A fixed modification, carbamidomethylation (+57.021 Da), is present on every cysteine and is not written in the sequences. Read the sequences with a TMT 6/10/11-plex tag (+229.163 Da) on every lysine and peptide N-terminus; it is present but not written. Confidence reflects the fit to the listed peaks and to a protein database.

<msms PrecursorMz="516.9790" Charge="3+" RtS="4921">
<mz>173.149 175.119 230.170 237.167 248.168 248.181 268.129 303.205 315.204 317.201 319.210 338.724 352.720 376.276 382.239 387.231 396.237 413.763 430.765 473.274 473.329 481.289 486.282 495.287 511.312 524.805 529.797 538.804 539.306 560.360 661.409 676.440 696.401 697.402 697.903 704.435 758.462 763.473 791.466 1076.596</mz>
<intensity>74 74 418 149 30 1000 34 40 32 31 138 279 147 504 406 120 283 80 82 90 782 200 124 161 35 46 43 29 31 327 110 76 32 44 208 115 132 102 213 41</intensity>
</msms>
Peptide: YLERLGDPK
Est. probability: 80%
Observed mass: 1547.915 Da
Ion assignments: 376.276 (y1), 473.329 (y2), 237.167 (y2 2+), 758.462 (y5), 791.466 (b4), 396.237 (b4 2+), 481.289 (b6 2+), 1076.596 (b7), 538.804 (b7 2+), 387.231 (b4-H2O 2+), 529.797 (b7-H2O 2+), 763.473 (a4), 230.170 (cleaved tag), 539.306 (b7 2+ iso1)

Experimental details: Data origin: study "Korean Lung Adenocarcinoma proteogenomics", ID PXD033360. Origin (species): Homo sapiens. Sample conditions: material: lung tissue; clinical group: never-smoker lung adenocarcinoma without EGFR or ALK alteration; extract: tryptic peptides, high-pH reversed-phase fraction, global proteome; fraction: 24. Enzyme used for proteolysis: trypsin. Tandem mass spectra were obtained on Q Exactive by means of HCD fragmentation.